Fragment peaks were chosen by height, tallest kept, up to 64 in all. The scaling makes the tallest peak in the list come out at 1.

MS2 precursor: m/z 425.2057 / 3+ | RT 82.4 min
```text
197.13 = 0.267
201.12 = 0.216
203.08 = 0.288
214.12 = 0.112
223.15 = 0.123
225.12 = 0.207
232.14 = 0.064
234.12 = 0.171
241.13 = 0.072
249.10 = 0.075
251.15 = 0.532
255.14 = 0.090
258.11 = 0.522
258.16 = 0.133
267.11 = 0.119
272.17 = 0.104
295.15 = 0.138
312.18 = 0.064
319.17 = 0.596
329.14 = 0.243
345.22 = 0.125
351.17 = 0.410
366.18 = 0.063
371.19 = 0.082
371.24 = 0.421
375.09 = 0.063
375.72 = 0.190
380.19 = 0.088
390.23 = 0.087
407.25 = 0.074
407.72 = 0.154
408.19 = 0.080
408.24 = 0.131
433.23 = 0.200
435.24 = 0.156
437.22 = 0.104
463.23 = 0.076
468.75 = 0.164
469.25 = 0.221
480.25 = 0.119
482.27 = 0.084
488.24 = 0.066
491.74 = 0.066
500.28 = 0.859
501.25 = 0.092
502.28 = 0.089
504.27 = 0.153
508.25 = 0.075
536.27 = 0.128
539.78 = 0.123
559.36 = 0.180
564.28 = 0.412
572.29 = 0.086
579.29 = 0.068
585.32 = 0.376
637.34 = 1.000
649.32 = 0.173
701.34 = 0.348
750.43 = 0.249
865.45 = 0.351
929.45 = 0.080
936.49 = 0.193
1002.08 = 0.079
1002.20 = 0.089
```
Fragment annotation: b2 (203.08); y2-CH4SO (258.16); y5-CH4SO^2+ (319.17); y5^2+ (351.17); y3-CH4SO (371.24); y6-CH4SO^2+ (375.72); y6^2+ (407.72); y3 (435.24); y8-H2O^2+ (491.74); y4-CH4SO (500.28); y9-CH4SO^2+ (504.27); y9^2+ (536.27); y4 (564.28); y5-CH4SO (637.34); y5 (701.34); y6-CH4SO (750.43); y7-CH4SO (865.45); y7 (929.45); y8-CH4SO (936.49)
Matches: {"MAAADLHELM(ox)R": 0.99}
PTMs: oxidation on M10
Mass error: -0.2 ppm
Matched intensity: 49%
Bonds covered: 6 of 10
Taxon: Chlorobaculum tepidum
Observed mass: 1272.595 Da
Residues the ladder does not order: M1-A2, L9-R11

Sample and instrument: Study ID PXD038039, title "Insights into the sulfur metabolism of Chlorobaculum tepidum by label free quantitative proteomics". The sample was sourced from Chlorobaculum tepidum TLS. Sample details: material: whole cell lysate; time: 40 hours post incubation. The enzyme used for digestion was trypsin. The fragmentation method was HCD.